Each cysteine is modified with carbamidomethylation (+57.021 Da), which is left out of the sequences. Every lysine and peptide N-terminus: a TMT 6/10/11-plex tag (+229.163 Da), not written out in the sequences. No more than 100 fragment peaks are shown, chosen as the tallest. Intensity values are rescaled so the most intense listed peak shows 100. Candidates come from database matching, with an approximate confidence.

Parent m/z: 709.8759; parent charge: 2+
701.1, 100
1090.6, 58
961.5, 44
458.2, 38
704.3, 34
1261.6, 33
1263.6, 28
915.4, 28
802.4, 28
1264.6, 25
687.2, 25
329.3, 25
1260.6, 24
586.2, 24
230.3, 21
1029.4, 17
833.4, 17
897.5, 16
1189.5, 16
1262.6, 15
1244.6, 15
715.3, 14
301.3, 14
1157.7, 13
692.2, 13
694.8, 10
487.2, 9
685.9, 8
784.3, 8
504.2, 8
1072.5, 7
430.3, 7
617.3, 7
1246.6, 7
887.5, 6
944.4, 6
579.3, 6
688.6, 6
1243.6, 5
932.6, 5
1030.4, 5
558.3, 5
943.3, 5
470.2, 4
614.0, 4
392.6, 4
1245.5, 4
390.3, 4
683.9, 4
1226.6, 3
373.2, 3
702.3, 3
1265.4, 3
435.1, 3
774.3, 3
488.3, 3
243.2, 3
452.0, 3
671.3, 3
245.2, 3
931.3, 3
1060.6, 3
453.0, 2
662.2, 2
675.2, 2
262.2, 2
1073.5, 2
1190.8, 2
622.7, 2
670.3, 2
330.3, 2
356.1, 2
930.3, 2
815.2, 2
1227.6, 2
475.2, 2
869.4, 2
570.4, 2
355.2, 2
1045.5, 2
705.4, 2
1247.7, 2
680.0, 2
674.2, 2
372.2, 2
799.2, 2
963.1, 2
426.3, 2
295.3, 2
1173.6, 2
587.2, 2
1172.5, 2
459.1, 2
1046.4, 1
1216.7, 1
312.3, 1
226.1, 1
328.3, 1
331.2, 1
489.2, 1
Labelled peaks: 262.2 -> y2 | 390.3 -> y3 | 504.2 -> y4 | 617.3 -> y5 | 704.3 -> y6 | 833.4 -> y7 | 961.5 -> y8 | 1090.6 -> y9 | 329.3 -> b1 | 458.2 -> b2 | 586.2 -> b3 | 715.3 -> b4 | 802.4 -> b5 | 915.4 -> b6 | 1029.4 -> b7 | 1244.6 -> b9 | 373.2 -> y3-NH3 | 487.2 -> y4-NH3 | 943.3 -> y8-H2O | 944.4 -> y8-NH3 | 1072.5 -> y9-H2O | 784.3 -> b5-H2O | 897.5 -> b6-H2O | 1226.6 -> b9-H2O | 301.3 -> a1 | 430.3 -> a2 | 558.3 -> a3 | 887.5 -> a6 | 701.1 -> precursor-H2O^2 | 459.1 -> b2 isotope | 488.3 -> y4-NH3 isotope | 587.2 -> b3 isotope | 705.4 -> y6 isotope | 1030.4 -> b7 isotope | 1245.5 -> b9 isotope
Best match: VEQESINQSR, confident, 99%
Mods: only the fixed ones
Theoretical neutral mass: 1417.7364 Da
Precursor error: +0.6 ppm
Explained intensity: 61%
Bond coverage: 9 of 9
Protein: AP-2 complex subunit alpha-1 (PAPYR_3269, A0ABQ8USV9)
Species: Paratrimastix pyriformis
Neutral mass: 1417.737 Da
Order taken from the database: none

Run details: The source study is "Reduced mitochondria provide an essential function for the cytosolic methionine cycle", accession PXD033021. Taxon: Paratrimastix pyriformis. The sample: material: cells; tmt channels: differential centrifugation subcellular fractions (LOPIT). Peptides were produced with trypsin as the protease. Spectra from Orbitrap Fusion, fragmentation method CID. The fragment scans are low resolution (about ±0.5 m/z).